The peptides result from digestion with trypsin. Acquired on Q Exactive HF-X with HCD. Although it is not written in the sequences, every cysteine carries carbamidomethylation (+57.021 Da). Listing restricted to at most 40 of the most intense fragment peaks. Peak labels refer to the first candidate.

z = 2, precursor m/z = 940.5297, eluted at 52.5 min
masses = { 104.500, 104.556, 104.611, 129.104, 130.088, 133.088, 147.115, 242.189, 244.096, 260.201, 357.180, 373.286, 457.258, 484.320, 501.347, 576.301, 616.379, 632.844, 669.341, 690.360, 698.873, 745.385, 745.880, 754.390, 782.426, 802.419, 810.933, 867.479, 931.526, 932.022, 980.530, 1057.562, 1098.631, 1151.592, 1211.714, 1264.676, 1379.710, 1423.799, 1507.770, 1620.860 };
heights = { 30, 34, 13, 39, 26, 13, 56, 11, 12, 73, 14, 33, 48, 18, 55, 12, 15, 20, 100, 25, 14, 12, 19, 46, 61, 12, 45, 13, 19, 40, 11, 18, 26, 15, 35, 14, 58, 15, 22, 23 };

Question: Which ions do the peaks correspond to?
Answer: 147.12 [y1], 260.20 [y2], 373.29 [y3], 501.35 [y4], 616.38 [y5], 1098.63 [y10], 1211.71 [y11], 1423.80 [y13], 457.26 [b5], 669.34 [b7], 782.43 [b8], 980.53 [b10], 1151.59 [b12], 576.30 [b12²⁺], 1264.68 [b13], 632.84 [b13²⁺], 1379.71 [b14], 690.36 [b14²⁺], 1507.77 [b15], 754.39 [b15²⁺], 1620.86 [b16], 810.93 [b16²⁺], 867.48 [b17²⁺], 129.10 [y1-H2O], 130.09 [y1-NH3], 242.19 [y2-H2O], 484.32 [y4-NH3], 745.39 [b15-H2O²⁺], 745.88 [b15-NH3²⁺], 802.42 [b16-NH3²⁺], 931.53 [prec-H2O²⁺], 932.02 [prec-NH3²⁺], 244.10 [internal DQ], 357.18 [internal LDQ]

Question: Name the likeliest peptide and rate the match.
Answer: GSVGRPDLPTGNLDQLLK (firm, 99%)

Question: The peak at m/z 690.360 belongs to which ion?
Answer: m/z 690.360 corresponds to b14²⁺, i.e. the first 14 residues (GSVGRPDLPTGNLD), charge 2+.

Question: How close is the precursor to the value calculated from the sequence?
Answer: Referenced to the computed m/z of 940.5154, the error is +15.2 ppm.

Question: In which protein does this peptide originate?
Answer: MBL fold metallo-hydrolase (CKN69_05830, A0A7Z8D0Q9, Carnobacterium divergens), residues 153 to 170.